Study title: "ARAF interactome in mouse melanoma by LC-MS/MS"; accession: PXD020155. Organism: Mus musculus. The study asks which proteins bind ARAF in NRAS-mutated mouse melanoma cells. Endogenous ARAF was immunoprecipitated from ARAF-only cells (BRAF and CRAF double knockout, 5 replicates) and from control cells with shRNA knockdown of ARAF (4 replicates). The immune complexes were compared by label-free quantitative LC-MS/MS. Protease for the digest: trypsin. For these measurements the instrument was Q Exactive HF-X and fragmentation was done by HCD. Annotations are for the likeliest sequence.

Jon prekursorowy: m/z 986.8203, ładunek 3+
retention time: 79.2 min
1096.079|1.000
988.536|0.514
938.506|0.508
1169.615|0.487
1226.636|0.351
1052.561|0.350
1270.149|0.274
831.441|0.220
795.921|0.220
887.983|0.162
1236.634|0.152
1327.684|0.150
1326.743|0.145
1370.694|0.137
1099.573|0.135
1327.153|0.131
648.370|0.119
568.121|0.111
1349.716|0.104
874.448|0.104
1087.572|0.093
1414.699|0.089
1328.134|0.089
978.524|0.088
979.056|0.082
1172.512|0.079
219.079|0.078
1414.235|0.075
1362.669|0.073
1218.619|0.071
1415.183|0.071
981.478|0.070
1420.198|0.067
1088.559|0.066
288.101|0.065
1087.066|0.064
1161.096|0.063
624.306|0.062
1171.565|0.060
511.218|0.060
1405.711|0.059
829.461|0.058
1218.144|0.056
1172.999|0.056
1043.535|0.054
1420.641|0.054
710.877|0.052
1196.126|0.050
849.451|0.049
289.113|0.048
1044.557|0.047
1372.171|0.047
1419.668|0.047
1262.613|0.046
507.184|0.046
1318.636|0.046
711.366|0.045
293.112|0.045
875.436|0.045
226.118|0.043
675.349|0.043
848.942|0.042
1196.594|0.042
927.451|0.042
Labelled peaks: 219.08 (b2), 288.10 (b3-H2O), 289.11 (SSN internal), 507.18 (b5), 675.35 (y11 2+), 710.88 (y12 2+), 795.92 (y14 2+), 831.44 (y15 2+), 887.98 (y16 2+), 938.51 (y17 2+), 1052.56 (y19 2+), 1087.07 (y20-H2O 2+), 1087.57 (y20-NH3 2+), 1088.56 (y9-H2O), 1096.08 (y20 2+), 1161.10 (y21-NH3 2+), 1169.62 (y21 2+), 1226.64 (y22 2+), 1270.15 (y23 2+), 1370.69 (y25 2+)
Matches: {"MSSNSNFSEVTLAGLASRENFSNINLR": "very strong, 99%"}
Modifications: none | Theoretical neutral mass: 2957.4301 Da | Precursor error: +3.0 ppm | Share of listed intensity explained: 54% | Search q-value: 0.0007 | Protein match: Supervillin (Svil, Q8K4L3) | Organism: Mus musculus | Neutral mass: 2957.439 Da | Order taken from the database: M1-S2, S3-N4, E9-V10, G14-L15, S17-R27